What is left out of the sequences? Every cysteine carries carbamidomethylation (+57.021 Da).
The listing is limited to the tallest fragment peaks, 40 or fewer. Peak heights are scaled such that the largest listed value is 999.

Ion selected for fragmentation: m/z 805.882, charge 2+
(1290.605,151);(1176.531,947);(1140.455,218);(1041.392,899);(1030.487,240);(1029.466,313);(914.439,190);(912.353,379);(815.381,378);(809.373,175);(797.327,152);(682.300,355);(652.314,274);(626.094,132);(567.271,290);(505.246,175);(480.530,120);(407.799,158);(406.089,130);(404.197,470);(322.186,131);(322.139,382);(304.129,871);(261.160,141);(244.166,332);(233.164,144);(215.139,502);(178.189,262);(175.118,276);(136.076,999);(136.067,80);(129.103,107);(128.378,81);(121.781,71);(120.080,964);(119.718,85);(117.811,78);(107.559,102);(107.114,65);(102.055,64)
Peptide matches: {"SSFLFDVYFTCPK": 0.99}
Mods: only the fixed ones | Molecular formula: C77H107N15O21S | Share of listed intensity explained: 56% | Observed mass: 1609.749 Da
Fragment ions:
120.080: imm(F)
129.103: y1-H2O
136.076: imm(Y)
233.164: int(FL-CO)
244.166: y2
261.160: int(FL)
304.129: b3-H2O
322.139: b3
404.197: y3
505.246: y4
652.314: y5
815.381: y6
914.439: y7
1029.466: y8
1176.531: y9

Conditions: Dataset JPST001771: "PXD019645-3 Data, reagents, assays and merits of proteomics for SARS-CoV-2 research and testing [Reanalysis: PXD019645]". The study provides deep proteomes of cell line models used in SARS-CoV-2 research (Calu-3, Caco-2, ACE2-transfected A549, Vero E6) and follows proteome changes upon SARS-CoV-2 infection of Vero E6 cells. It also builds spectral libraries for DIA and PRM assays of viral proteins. Recorded for this sample: material: cells. Digestion of the proteins employed trypsin. Spectrometer: Orbitrap Fusion Lumos.